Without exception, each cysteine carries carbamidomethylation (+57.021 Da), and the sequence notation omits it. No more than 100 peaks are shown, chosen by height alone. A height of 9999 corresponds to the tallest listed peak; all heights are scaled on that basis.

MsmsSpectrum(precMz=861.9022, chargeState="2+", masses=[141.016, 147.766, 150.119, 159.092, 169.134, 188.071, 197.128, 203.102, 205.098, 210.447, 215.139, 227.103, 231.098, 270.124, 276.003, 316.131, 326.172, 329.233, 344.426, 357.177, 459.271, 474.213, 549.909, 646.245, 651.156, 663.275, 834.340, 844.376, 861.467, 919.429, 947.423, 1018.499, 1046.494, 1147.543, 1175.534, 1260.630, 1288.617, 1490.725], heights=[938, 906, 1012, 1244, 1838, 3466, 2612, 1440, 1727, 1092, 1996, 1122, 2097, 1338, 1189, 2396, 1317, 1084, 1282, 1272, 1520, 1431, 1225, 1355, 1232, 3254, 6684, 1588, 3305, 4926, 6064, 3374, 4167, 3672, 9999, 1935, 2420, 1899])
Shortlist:
1) RFDEDGNLVEITEW [99%]
Modifications: none
Monoisotopic mass: 1721.7897 Da
Error: +0.1 ppm
Explained intensity: 69%
Protein match: CHK kinase-like domain-containing protein (C50F4.1, Q18739)
Precursor neutral mass: 1721.790 Da
Termini: one end was not made by the enzyme
Ion assignments: W immonium = 159.092 | internal-IT-H2O = 197.128 | internal-TE-CO = 203.102 | y1 = 205.098 | internal-IT = 215.139 | internal-TE = 231.098 | y2-H2O = 316.131 | b8++ = 474.213 | b5-NH3 = 646.245 | b5 = 663.275 | b7 = 834.340 | a8 = 919.429 | b8 = 947.423 | a9 = 1018.499 | b9 = 1046.494 | a10 = 1147.543 | b10 = 1175.534 | a11 = 1260.630 | b11 = 1288.617

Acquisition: Organism: Caenorhabditis elegans. Experimental condition: strain: syp-4::ha(ie29); gfp::cosa-1(meIs8); genotype: HA-tagged SYP-4, GFP-tagged COSA-1; material: meiotic nuclei from germline; time: young adult (48 hours after L1); medium: peptone-enriched nematode growth medium with E. coli OP50; treatment: bait: anti-HA antibody (SYP-4::HA); extract: anti-HA immunoprecipitation, in-gel digestion. The proteins underwent chymotrypsin digestion.